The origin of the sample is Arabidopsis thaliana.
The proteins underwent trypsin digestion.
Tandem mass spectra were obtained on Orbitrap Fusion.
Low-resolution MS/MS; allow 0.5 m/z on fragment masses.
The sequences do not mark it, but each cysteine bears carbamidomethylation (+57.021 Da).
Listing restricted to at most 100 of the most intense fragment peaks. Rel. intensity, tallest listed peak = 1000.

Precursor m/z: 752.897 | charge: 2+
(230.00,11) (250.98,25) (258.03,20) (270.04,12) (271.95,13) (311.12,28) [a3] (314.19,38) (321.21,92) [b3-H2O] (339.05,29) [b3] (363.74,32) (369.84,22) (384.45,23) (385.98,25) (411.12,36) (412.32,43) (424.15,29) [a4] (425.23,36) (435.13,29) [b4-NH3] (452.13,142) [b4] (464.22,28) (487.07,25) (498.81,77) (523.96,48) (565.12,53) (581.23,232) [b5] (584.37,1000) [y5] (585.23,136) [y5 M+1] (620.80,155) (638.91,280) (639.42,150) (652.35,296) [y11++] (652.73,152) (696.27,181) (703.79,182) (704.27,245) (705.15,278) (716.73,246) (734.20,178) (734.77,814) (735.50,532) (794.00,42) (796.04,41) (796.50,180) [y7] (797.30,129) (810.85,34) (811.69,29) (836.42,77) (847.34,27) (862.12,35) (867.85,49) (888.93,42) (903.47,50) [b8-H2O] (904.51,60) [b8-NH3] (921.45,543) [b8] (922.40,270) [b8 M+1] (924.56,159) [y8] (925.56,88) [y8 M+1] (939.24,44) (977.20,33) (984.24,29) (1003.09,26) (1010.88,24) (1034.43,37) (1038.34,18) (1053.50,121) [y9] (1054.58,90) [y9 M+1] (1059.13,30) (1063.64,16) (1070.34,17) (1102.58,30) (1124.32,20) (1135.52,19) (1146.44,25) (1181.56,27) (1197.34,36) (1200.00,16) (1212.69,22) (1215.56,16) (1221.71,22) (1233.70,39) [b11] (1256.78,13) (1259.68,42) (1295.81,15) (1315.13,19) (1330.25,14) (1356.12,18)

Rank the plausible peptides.
SNHLEKPDPSKPR, 99%

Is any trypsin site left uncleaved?
Zero missed sites.

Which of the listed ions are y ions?
y5, y7, y8, y9 and y11.

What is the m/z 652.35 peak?
For m/z 652.35, the assignment is y11++: the last 11 residues (HLEKPDPSKPR), charge 2+.